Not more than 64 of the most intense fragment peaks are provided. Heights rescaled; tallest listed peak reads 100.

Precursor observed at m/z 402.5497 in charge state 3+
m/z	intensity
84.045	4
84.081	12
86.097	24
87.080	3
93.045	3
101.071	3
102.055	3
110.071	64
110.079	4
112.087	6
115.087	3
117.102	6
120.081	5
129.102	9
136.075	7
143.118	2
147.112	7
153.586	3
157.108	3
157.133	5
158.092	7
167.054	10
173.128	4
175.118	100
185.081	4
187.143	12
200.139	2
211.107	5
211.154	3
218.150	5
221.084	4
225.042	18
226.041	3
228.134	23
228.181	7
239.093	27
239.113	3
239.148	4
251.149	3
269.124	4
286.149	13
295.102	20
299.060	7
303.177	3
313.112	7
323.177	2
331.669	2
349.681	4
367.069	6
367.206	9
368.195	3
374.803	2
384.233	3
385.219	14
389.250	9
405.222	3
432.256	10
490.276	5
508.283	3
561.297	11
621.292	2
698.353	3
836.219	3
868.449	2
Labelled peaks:
imm E-H2O 84.05
imm L/I 86.10
imm E 102.06
imm H 110.07
imm R-NH3 112.09
y(1)-H2O 157.11
y(1)-NH3 158.09
y(1) 175.12
b(2) 239.11
int(LH) 251.15
b(6)^2+ 323.18
y(6)^2+ 349.68
y(4) 432.26
b(5)-H2O 490.28
b(5) 508.28
y(5) 561.30
y(6) 698.35
y(8) 868.45
Peptide: HTVGLHEASVR
Confidence: very strong
Alternative assignments: none
Molecular formula: C51H84N18O16
Monoisotopic mass: 1204.6313 Da
Mass error: -3.3 ppm
Intensity explained: 45%
Bonds covered: 6 of 10
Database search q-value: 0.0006
Protein match: Bifunctional uridylyltransferase/uridylyl-removing enzyme (glnD, A0A0K2GAR8)

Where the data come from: The sample was obtained from Nitrospira moscoviensis. Sample details: run type: fraction series; strain: M-1; genome: NZ_CP011801.1; material: cells; medium: NOB mineral salts medium with nitrite; setting: membrane bioreactor, steady state; extract: soluble protein fraction, high pH reversed-phase fractionated; fraction: high pH fraction 3. Protease used: trypsin. Data acquired on Q Exactive.